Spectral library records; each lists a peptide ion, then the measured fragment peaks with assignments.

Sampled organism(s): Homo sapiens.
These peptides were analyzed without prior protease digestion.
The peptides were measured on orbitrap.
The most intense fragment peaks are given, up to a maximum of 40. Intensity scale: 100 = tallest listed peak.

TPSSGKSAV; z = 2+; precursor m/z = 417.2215
(60.045,3.0) = S immonium
(70.066,40.0) = P immonium
(72.082,8.9) = V immonium
(74.061,10.0) = a1+
(84.045,2.8)
(84.082,6.0) = K-NH3 immonium
(118.087,8.5) = y1+
(127.087,2.2)
(129.103,8.0)
(131.082,1.7) = internal-SA-CO
(153.103,2.5)
(157.098,3.6) = internal-PS-CO
(159.077,3.3) = internal-SA
(171.113,29.3) = a2+
(181.098,1.8) = b2-H2O+
(185.093,5.3) = internal-PS
(186.124,7.5) = internal-GK
(189.124,2.6) = y2+
(199.108,20.7) = b2+
(273.157,2.3) = internal-SGK
(342.178,1.9)
(360.189,5.2) = internal-SSGK
(404.252,1.8) = y4+
(431.226,2.0)
(447.222,4.3)
(457.241,2.8) = internal-PSSGK
(461.273,7.3) = y5+
(518.259,5.6)
(548.306,11.5) = y6+
(597.302,2.2)
(615.310,9.1)
(617.327,2.6) = y7-H2O+
(633.322,3.4)
(635.338,22.1) = y7+
(686.384,3.7)
(696.369,4.7)
(714.380,6.9) = y8-H2O+
(716.357,3.1) = b8+
(732.393,100.0) = y8+
(815.428,7.6)
Probability correct: 99%

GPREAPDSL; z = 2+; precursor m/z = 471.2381
(70.066,45.3) = P immonium
(72.082,8.8)
(84.082,6.2)
(86.097,72.7) = L/I immonium
(101.071,4.2)
(110.072,4.6)
(127.087,6.1) = a2+
(129.103,9.6)
(132.102,60.7) = y1+
(173.129,11.9)
(187.144,7.4)
(201.124,9.1) = y2-H2O+
(208.518,4.7)
(213.087,14.3) = internal-PD
(219.134,48.1) = y2+
(223.155,7.2)
(251.150,12.8)
(300.119,8.5) = internal-PDS
(367.198,4.6)
(396.685,10.6) = b8-H2O++
(413.203,14.2) = y4-H2O+
(414.249,21.1)
(414.748,24.9)
(431.213,7.4) = y4+
(440.226,8.6) = b4+
(483.269,14.6) = a5+
(511.263,75.1) = b5+
(544.322,4.3)
(563.209,5.3)
(580.319,10.7) = a6+
(608.315,19.9) = b6+
(625.341,4.2)
(713.323,5.3)
(716.466,4.6)
(723.343,100.0) = b7+
(739.337,8.2)
(782.377,15.2) = a8+
(792.363,18.7) = b8-H2O+
(810.376,60.5) = b8+
(877.453,19.5)
Probability correct: 98%

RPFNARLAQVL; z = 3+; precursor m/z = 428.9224
(98.985,4.1)
(101.071,2.2) = Q immonium
(132.102,18.4) = y1+
(157.109,2.2)
(183.150,1.6)
(185.129,3.5) = internal-LA
(208.787,1.3)
(208.799,2.0)
(208.954,2.7)
(211.145,1.8)
(231.171,1.9) = y2+
(245.186,4.7)
(359.029,5.5)
(449.773,2.9)
(514.304,1.3)
(742.411,3.6) = b6+
(855.498,2.0) = b7+
(898.492,1.2)
(926.534,17.7) = b8+
(943.558,15.1)
(1009.571,3.7)
(1026.596,40.8) = a9+
(1037.566,5.1) = b9-NH3+
(1054.592,100.0) = b9+
(1108.639,14.1)
(1125.666,85.3) = a10+
(1136.634,1.5) = b10-NH3+
(1153.661,10.8) = b10+
Probability correct: 99%

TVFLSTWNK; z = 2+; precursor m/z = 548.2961
(84.082,1.5) = K-NH3 immonium
(86.097,8.4) = L/I immonium
(101.072,4.7)
(104.053,1.0)
(120.081,18.4) = F immonium
(128.107,1.7)
(136.076,3.9)
(147.113,2.5) = y1+
(159.092,3.1) = W immonium
(173.129,100.0) = a2+
(182.081,3.1)
(187.145,3.1)
(201.124,34.4) = b2+
(208.673,1.5)
(209.103,1.3)
(233.165,11.7)
(244.129,1.2) = y2-NH3+
(257.197,7.4)
(261.157,10.6) = y2+
(301.130,1.4) = internal-WN
(303.171,1.7)
(348.192,7.6) = b3+
(357.156,1.1)
(430.209,1.5) = y3-NH3+
(431.230,1.5)
(447.236,9.2) = y3+
(506.174,1.7)
(582.268,1.3)
(607.324,1.5)
(617.306,3.0) = y5-H2O+
(635.316,36.4) = y5+
(748.400,20.5) = y6+
(822.446,1.7)
(878.449,2.1) = y7-NH3+
(895.469,74.0) = y7+
(1096.626,2.2)
Probability correct: 99%